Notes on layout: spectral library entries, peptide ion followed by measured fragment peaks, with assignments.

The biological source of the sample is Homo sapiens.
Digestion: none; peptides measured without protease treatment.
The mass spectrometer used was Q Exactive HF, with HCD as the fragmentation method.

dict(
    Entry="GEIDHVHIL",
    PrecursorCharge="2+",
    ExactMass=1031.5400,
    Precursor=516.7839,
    mz=[72.082, 84.046, 84.082, 86.098, 101.072, 102.056, 110.073, 124.041, 129.104, 132.103, 141.067, 159.078, 187.073, 188.040, 197.131, 201.089, 205.066, 215.141, 223.158, 227.105, 229.121, 237.137, 245.188, 251.153, 253.096, 301.659, 302.099, 309.693, 322.646, 344.204, 350.222, 352.165, 356.187, 358.201, 366.180, 367.207, 371.689, 372.181, 374.197, 380.694, 382.249, 385.687, 394.692, 423.749, 437.236, 451.235, 460.239, 461.230, 465.250, 479.267, 481.319, 489.225, 524.252, 552.246, 574.315, 602.310, 618.376, 623.320, 644.287, 651.316, 715.398, 733.406, 760.381, 770.286, 770.367, 788.296, 788.375, 827.471, 846.493],
    h=[0.07, 0.02, 0.01, 1.00, 0.01, 0.03, 0.09, 0.05, 0.02, 0.11, 0.10, 0.16, 0.15, 0.01, 0.01, 0.01, 0.02, 0.01, 0.03, 0.01, 0.01, 0.05, 0.08, 0.06, 0.02, 0.01, 0.01, 0.03, 0.02, 0.01, 0.02, 0.03, 0.02, 0.03, 0.02, 0.04, 0.01, 0.01, 0.02, 0.14, 0.09, 0.02, 0.16, 0.05, 0.05, 0.02, 0.03, 0.02, 0.02, 0.01, 0.02, 0.05, 0.02, 0.04, 0.03, 0.08, 0.02, 0.02, 0.01, 0.08, 0.02, 0.05, 0.05, 0.02, 0.02, 0.01, 0.15, 0.02, 0.02],
    assignment=["imm V", "imm E-H2O", "", "imm L/I", "", "imm E", "imm H", "", "", "y1", "", "a2", "b2", "", "", "", "", "", "int(HI-CO)", "", "int(ID)", "int(HV)", "y2", "int(HI)", "int(DH)", "", "", "y5++", "", "", "int(VHI)", "int(DHV)", "", "y6-H2O++", "int(IDH)", "y6++", "", "", "int(HVH)", "", "y3", "b7-H2O++", "b7++", "y7++", "", "b8++", "", "", "int(IDHV)", "y8-H2O++", "y4", "int(DHVH)", "a5", "b5", "", "", "y5", "a6", "", "b6", "y6-H2O", "y6", "a7", "", "b7-H2O", "", "b7", "", "y7"]
)
Confidence: 99%

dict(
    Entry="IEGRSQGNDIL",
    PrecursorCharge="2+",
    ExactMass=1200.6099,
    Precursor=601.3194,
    mz=[84.046, 84.082, 86.098, 101.072, 102.056, 102.093, 106.380, 110.073, 120.082, 129.104, 132.103, 136.077, 138.057, 171.114, 173.130, 197.130, 199.183, 201.125, 213.505, 215.141, 216.101, 217.084, 227.105, 229.120, 240.136, 243.136, 245.188, 287.101, 298.204, 299.208, 302.107, 386.277, 413.680, 421.713, 422.686, 456.259, 456.717, 461.217, 461.713, 465.230, 470.225, 470.715, 479.228, 504.255, 513.260, 521.773, 671.353, 698.289, 715.318, 728.377, 783.382, 800.410, 826.350, 827.337, 828.405, 842.418, 844.362, 885.461, 939.437, 940.422, 957.447, 959.506, 1070.533, 1088.540],
    h=[0.02, 0.12, 1.00, 0.02, 0.03, 0.03, 0.02, 0.04, 0.03, 0.15, 0.12, 0.03, 0.01, 0.01, 0.01, 0.01, 0.01, 0.07, 0.04, 0.19, 0.02, 0.01, 0.01, 0.03, 0.01, 0.18, 0.05, 0.04, 0.01, 0.02, 0.01, 0.02, 0.01, 0.02, 0.02, 0.02, 0.02, 0.01, 0.01, 0.01, 0.02, 0.04, 0.24, 0.01, 0.05, 0.08, 0.04, 0.02, 0.22, 0.01, 0.01, 0.02, 0.01, 0.02, 0.01, 0.03, 0.13, 0.01, 0.01, 0.03, 0.51, 0.05, 0.03, 0.02],
    assignment=["imm E-H2O", "", "imm L/I", "imm Q", "imm E", "", "", "", "", "", "y1", "", "", "", "", "", "", "int(DI-CO)", "", "a2", "int(SQ)", "", "", "int(DI)", "", "b2", "y2", "int(GND)", "", "", "", "", "", "b8++", "", "b4", "", "", "", "", "b9-H2O++", "b9-NH3++", "b9++", "", "", "", "b6", "", "", "b7", "", "", "", "", "", "b8", "", "", "b9-H2O", "b9-NH3", "b9", "y9", "b10", "y10"]
)
Confidence: 99%